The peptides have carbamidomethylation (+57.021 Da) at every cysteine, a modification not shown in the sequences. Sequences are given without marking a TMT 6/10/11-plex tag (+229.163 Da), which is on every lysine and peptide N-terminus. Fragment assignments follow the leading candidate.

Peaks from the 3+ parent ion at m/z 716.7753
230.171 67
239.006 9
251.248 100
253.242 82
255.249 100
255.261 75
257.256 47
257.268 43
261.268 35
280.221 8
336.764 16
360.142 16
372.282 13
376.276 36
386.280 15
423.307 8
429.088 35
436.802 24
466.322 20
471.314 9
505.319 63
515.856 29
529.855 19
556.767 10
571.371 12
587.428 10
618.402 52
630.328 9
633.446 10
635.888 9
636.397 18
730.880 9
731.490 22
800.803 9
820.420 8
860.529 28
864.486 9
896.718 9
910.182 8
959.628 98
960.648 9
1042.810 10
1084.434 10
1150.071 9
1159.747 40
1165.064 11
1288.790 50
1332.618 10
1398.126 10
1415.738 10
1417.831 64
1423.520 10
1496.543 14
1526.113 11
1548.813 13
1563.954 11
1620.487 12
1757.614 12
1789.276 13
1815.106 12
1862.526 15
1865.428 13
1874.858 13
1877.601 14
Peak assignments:
- 376.276: y1 +K
- 505.319: y2 +E
- 618.402: y3 +L
- 731.490: y4 +L
- 860.529: y5 +E
- 587.428: b1 +K
- 386.280: b3^2+ +LA
- 436.802: b4^2+ +T
- 959.628: b5 +S
- 529.855: b6^2+ +V
- 1159.747: b7 +T
- 1288.790: b8 +E
- 1417.831: b9 +E
- 471.314: b5-H2O^2+
- 571.371: b7-H2O^2+
- 635.888: b8-H2O^2+
- 360.142: TEE internal
- 230.171: whole tag
Rank 1: KLATSVTEELLEK [near certain]
Monoisotopic mass: 2147.3022 Da | Matched intensity: 40% | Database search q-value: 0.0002 | Source protein: Heterogeneous nuclear ribonucleoprotein R (A0A3Q2D9Q3) | Order taken from the database: L2-A3

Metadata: Material from Cyprinodon variegatus was analysed. Experimental condition: run type: fraction series; material: liver; sex: male; TMT mix: 5 ethinyl estradiol 100 ng/L pools and 5 solvent control (DMSO) pools; time: 7 days exposure. Digested with trypsin. These spectra were measured on LTQ Orbitrap Elite.